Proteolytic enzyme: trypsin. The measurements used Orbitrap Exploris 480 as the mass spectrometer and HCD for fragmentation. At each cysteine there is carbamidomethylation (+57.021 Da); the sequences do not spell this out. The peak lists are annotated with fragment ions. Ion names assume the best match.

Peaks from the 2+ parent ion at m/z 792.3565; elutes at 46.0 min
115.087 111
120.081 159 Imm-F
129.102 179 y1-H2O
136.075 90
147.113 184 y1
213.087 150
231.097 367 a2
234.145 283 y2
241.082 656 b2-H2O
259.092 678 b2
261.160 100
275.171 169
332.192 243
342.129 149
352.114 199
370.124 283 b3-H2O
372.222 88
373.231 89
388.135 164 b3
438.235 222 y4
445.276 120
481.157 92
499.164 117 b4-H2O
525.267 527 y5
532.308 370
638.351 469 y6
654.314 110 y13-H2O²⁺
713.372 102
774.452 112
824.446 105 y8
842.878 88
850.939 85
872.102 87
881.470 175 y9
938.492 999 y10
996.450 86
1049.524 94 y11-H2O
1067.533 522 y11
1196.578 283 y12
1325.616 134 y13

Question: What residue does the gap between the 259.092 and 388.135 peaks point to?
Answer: The residue matching the gap of 129.043 is glutamate (E), residue mass 129.043.

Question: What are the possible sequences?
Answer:
1. Q[+0.9840]Q[+0.9840]EEEGGSVLSGFSK, 99%

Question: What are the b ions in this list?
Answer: b2 and b3.

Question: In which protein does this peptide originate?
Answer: Glycinin G5 (GY5, P04347, Glycine max), residues 220 to 234; the same sequence is also encoded elsewhere (other genes: 1).